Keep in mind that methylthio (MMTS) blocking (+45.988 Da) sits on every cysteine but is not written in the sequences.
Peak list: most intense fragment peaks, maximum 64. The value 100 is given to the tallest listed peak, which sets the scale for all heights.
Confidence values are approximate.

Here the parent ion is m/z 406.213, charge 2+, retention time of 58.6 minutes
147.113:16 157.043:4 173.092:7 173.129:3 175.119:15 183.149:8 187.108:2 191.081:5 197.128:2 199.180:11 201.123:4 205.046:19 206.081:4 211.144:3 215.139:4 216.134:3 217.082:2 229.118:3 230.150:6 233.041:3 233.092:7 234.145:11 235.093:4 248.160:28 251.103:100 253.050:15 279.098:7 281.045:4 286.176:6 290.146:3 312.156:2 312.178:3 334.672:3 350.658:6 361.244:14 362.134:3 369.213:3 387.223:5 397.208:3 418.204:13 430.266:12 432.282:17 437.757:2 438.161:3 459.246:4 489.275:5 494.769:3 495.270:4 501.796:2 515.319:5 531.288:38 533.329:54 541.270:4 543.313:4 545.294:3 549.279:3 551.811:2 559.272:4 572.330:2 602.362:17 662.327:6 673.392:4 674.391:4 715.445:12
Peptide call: DYTALTK
Confidence: 99%
Other contenders: nothing close
Modifications: none; Elemental formula: C36H58N8O13; Calculated monoisotopic mass: 810.4123 Da; Matched intensity: 48%; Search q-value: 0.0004; Protein's organism: Mus musculus; Order taken from the database: D1-Y2
Assignments: y1 (147.113) | internal-TA (173.092) | internal-LT-H2O (197.128) | internal-LT (215.139) | y2-H2O (230.150) | y2 (248.160) | a2 (251.103) | b2 (279.098) | internal-TAL (286.176) | y3 (361.244) | b3-H2O (362.134) | internal-TALT (387.223) | p-H2O^2+ (397.208) | y4 (432.282) | y5-H2O (515.319) | y5 (533.329)

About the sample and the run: organism=Mus musculus. Anti-FLAG M2 co-immunoprecipitation from nuclear extracts of Tbl1x-3xFlag trophoblast stem cells; on-bead trypsin/LysC digestion; nano RSLC coupled to Orbitrap Fusion Lumos or Q Exactive HF. The sample: strain: TSGFP trophoblast stem cell line; material: trophoblast stem cells; genotype: Tbl1x-3xFlag overexpression; treatment: PD0325901; dose: 3 µM; extract: anti-FLAG co-immunoprecipitation of nuclear extract, on-bead digest; method: Orbitrap Fusion Lumos. The proteins had been digested by trypsin. These are HCD spectra.